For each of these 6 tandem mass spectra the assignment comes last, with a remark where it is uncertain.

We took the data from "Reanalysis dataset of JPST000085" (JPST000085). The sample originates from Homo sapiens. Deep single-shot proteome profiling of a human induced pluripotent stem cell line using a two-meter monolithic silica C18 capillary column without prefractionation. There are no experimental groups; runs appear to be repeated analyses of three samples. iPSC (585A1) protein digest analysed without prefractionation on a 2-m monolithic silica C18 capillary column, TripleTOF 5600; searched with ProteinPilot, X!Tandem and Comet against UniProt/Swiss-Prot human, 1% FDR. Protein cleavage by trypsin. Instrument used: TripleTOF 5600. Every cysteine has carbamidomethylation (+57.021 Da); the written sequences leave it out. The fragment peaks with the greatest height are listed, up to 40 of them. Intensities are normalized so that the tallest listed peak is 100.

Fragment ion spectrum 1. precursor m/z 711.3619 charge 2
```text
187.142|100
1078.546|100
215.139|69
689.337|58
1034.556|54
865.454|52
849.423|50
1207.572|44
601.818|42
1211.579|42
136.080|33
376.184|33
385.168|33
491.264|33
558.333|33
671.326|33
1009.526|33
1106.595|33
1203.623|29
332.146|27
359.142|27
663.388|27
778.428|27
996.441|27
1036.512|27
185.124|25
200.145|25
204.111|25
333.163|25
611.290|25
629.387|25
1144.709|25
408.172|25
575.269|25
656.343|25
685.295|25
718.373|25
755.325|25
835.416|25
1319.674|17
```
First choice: TLEFELEALNDK
Conf.: about even, 55%
Peaks accounted for: 187.142 a2 | 1078.546 y9 | 215.139 b2 | 689.337 y6 | 1207.572 y10 | 376.184 y3 | 671.326 y6-H2O

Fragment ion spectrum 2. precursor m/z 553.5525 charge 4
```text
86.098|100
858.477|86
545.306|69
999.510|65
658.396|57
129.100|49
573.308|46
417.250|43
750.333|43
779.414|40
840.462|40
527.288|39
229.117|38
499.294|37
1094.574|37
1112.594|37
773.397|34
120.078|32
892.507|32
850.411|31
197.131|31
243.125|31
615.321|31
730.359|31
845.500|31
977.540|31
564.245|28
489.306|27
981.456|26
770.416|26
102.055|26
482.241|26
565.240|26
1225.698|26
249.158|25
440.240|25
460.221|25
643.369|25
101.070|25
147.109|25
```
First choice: EIEELKQELIQAEIQNGVK
Conf.: highly likely, 90%
Modifications: none
Formula: C96H163N25O34
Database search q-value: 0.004
Peaks accounted for: 86.098 imm(L/I) | 858.477 y8 | 545.306 y5 | 999.510 b8 | 658.396 y6 | 417.250 y4 | 840.462 y8-H2O | 499.294 int(ELKQ) | 1112.594 b9 | 770.416 y7-NH3 | 102.055 a1

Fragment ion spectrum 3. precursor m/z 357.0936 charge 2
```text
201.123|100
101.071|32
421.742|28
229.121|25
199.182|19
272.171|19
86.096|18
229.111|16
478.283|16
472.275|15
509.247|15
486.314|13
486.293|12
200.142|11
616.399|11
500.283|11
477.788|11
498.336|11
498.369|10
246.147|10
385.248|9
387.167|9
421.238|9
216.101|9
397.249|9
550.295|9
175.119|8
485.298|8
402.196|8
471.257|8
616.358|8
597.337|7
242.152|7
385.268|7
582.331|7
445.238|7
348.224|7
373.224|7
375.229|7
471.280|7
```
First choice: no reliable match

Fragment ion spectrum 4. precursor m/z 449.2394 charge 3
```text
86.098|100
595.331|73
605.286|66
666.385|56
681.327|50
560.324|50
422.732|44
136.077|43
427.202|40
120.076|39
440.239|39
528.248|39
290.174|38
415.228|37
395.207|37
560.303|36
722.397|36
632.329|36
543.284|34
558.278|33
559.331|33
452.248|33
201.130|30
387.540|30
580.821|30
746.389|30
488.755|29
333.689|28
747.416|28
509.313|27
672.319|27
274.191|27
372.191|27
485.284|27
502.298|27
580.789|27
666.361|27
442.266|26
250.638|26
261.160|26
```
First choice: unidentified

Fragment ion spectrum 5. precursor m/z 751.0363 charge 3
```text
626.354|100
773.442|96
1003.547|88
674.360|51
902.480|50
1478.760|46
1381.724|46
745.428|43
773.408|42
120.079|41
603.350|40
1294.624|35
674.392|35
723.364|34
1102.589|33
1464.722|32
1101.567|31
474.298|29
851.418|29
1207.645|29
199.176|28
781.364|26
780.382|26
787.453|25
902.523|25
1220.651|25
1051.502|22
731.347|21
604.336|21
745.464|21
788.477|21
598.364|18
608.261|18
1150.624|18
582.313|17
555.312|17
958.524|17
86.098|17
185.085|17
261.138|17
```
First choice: not identified

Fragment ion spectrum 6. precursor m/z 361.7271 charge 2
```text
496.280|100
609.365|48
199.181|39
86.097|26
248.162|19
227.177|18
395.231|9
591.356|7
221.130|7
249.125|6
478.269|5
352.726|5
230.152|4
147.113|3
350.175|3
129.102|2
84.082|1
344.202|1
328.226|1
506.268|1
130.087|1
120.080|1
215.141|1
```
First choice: unknown